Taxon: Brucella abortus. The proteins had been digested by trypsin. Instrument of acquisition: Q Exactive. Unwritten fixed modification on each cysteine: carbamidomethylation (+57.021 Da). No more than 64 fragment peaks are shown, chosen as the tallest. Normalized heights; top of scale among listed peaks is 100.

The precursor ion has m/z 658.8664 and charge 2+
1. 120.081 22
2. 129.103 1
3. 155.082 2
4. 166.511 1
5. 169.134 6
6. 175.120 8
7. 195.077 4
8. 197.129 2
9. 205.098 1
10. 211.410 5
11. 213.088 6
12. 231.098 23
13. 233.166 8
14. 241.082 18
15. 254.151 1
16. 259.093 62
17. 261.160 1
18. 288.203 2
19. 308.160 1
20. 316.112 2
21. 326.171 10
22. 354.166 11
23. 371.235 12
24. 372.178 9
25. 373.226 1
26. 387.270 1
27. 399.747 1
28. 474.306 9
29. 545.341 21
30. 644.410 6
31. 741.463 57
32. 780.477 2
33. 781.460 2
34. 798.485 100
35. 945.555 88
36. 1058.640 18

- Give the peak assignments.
  175.120 y1 | 288.203 y2 | 387.270 y3 | 474.306 y4 | 545.341 y5 | 644.410 y6 | 741.463 y7 | 371.235 y7 2+ | 798.485 y8 | 399.747 y8 2+ | 945.555 y9 | 1058.640 y10 | 259.093 b2 | 372.178 b3 | 780.477 y8-H2O | 781.460 y8-NH3 | 241.082 b2-H2O | 354.166 b3-H2O | 231.098 a2 | 155.082 int(GP) | 169.134 int(PV-CO) | 197.129 int(PV) | 205.098 int(FG) | 233.166 int(IF-CO) | 254.151 int(GPV) | 261.160 int(IF) | 120.081 F immonium

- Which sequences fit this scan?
  EEIFGPVASVIR
Estimated confidence: 0.99
Not ruled out: n/a

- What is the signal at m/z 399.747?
  The peak at m/z 399.747 belongs to y8 2+, i.e. the last 8 residues (GPVASVIR), charge 2+.

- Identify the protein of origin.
  Aldehyde dehydrogenase family protein (BruAb1_0205, Q57FH0), residues 378 to 389.

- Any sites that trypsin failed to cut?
  None present.